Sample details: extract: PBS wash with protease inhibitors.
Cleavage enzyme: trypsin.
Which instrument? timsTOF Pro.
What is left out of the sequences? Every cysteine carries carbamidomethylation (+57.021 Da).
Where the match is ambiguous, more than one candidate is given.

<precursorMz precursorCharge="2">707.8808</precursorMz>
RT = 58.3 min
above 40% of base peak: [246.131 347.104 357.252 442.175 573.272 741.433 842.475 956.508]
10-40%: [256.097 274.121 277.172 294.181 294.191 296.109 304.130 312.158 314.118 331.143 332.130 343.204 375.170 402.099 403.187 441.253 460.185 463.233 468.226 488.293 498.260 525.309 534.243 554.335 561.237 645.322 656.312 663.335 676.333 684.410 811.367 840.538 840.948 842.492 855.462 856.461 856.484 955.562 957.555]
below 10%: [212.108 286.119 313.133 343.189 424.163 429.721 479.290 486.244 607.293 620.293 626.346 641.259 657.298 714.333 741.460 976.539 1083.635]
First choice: [Formyl]-MATQLTGPVMPIK (strong)
Chemical formula: C62H107N15O18S2 | Error: +7.8 ppm | Bond coverage: 7 of 12
Peaks accounted for:
- 304.13: a3
- 314.12: b3-H2O
- 332.13: b3
- 357.25: y3
- 441.25: internal-VMPI
- 442.18: b4-H2O
- 460.19: b4
- 488.29: y4
- 573.27: b5
- 656.31: b6-H2O
- 657.30: b6-NH3
- 684.41: y6
- 741.43: y7
- 811.37: b8-NH3
- 842.48: y8
- 955.56: y9
- 1083.64: y10